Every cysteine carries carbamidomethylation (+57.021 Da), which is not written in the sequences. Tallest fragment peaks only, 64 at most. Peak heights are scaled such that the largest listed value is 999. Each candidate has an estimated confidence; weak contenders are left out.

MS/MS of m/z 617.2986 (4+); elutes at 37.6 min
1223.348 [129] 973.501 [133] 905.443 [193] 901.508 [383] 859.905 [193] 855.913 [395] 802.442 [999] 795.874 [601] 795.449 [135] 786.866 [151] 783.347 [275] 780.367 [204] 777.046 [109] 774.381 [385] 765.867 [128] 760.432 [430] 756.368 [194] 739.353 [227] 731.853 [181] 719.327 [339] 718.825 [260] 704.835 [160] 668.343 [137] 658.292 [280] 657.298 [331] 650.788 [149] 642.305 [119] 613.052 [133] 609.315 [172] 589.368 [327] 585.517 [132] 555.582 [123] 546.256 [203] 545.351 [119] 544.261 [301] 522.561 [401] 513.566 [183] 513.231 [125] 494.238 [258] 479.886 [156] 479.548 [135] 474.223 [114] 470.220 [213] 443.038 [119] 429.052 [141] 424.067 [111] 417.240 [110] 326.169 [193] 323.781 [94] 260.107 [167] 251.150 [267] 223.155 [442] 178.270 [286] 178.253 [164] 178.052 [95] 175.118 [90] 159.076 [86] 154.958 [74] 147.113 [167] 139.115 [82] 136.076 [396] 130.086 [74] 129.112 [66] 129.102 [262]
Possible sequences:
1) HIDGAYVYHNEHEVGEAIREK: 99%
Monoisotopic mass: 2465.1724 Da
Organism: Mus musculus
Measured neutral mass: 2465.165 Da
Stretches of unproven order: D3-A5, H9-H12, G15-A17, I18-E20
Peak assignments:
- 129.10: y1-H2O
- 129.11: imm. R
- 130.09: y1-NH3
- 136.08: imm. Y
- 147.11: y1
- 223.16: a2
- 251.15: b2
- 479.55: b12^3
- 479.89: b12^3 isotope
- 494.24: b5
- 522.56: b13^3
- 545.35: y4
- 555.58: b14^3
- 613.05: p-NH3^4
- 657.30: b6
- 718.83: b12^2
- 719.33: b12^2 isotope
- 739.35: y19^3
- 756.37: b7
- 765.87: y13-NH3^2
- 774.38: y13^2
- 777.05: y20^3
- 783.35: b13^2
- 802.44: y7
- 855.91: y14^2
- 901.51: y8
- 905.44: y15^2

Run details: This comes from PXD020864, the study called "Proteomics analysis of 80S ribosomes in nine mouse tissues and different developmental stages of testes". The specimen is from Mus musculus. Recorded for this sample: material: liver; time: adult; extract: 80S ribosome (monosome) proteins. Peptides were generated by digestion with trypsin. Data were collected with HCD fragmentation on Orbitrap Fusion Lumos.